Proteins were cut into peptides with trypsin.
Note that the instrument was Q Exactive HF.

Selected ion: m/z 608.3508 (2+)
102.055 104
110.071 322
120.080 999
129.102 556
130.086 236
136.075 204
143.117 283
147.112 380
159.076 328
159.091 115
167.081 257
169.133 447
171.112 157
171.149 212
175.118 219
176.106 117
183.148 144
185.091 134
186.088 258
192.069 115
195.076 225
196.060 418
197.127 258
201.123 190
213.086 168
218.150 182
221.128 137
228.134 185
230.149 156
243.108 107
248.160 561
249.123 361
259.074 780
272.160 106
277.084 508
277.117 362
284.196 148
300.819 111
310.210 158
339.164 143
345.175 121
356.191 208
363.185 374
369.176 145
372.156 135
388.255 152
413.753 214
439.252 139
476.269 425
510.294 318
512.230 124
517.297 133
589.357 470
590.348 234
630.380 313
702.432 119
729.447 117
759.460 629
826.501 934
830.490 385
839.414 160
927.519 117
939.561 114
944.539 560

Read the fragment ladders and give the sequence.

The precursor at m/z 608.3508, charge 2+, has a neutral mass of 1214.687 Da.

y ladder as read from the C-terminus, with water plus a proton (19.018) as the base:
y1 147.112: +128.094 = K
y2 248.160: +101.048 = T
y3 363.185: +115.025 = D
y4 476.269: +113.084 = L/I
y5 589.357: +113.088 = L/I
y6 702.432: +113.075 = L/I
y7 759.460: +57.028 = G
y8 830.490: +71.030 = A
y9 944.539: +114.049 = N
End of the y ladder to MH+: 271.16 = unidentified residues

b series, read from the N-terminus, starting from a proton (1.007):
b2 159.076: +158.069 = maybe A + S, or G + T; order not shown
b3 272.160: +113.084 = L/I

That gives <gap 158.069>LNAGLLLDTK; these steps do not settle the rest. Read L as L or I.

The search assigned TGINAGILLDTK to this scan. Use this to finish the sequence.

The gap of 158.069 is TG, calculated 158.069.
Its calculated mass is 1214.687 Da, and the precursor gives 1214.687.

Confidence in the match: 99%
Fragment assignments: 147.112 y1+ +K | 248.160 y2+ +T | 363.185 y3+ +D | 476.269 y4+ +L | 589.357 y5+ +L | 702.432 y6+ +I | 759.460 y7+ +G | 830.490 y8+ +A | 944.539 y9+ +N | 159.076 b2+ +TG | 272.160 b3+ +I | 129.102 y1-H2O+ | 130.086 y1-NH3+ | 230.149 y2-H2O+ | 345.175 y3-H2O+ | 927.519 y9-NH3+ | 369.176 b4-NH3+ | 243.108 internal-NAG | 284.196 internal-GIL | 356.191 internal-GINA
Another precursor seems to contribute: EM(+15.99)LPVLEAVAK (2+), giving 218.150 y2+ | 277.084 b2+ | 388.255 y4+ | 517.297 y5+ | 630.380 y6+ | 729.447 y7+ | 826.501 y8+